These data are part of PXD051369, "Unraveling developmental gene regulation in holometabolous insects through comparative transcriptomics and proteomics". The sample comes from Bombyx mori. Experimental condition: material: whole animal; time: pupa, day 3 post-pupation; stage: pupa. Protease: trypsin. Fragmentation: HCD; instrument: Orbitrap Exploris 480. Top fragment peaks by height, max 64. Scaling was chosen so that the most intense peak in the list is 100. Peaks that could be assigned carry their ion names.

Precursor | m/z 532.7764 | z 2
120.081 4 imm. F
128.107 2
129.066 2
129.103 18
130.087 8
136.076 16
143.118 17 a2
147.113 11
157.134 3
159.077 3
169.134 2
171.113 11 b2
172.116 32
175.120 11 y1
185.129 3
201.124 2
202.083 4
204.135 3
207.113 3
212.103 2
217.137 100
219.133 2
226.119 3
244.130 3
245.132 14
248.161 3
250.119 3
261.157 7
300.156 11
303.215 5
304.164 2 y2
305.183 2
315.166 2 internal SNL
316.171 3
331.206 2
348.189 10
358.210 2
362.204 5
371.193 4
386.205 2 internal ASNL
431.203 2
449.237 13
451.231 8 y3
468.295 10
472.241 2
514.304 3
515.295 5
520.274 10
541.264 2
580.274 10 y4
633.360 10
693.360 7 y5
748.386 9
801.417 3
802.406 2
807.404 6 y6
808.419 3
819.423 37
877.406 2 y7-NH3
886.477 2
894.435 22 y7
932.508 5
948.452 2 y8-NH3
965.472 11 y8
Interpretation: VASNLEFER (90%)
PTMs: none
Molecular formula: C46H73N13O16
Precursor error: +7.9 ppm
Share of listed intensity explained: 22%
Species: Bombyx mori
Neutral mass: 1063.538 Da
Residues the ladder does not order: none
Further peaks fit a co-eluting peptide: MIADLATSNK [z=2] - y1 147.113, b2 245.132, y2 261.157, b3 316.171, y3 348.189, y4 449.237, y5 520.274, y6 633.360, y7 748.386, y8 819.423, y9 932.508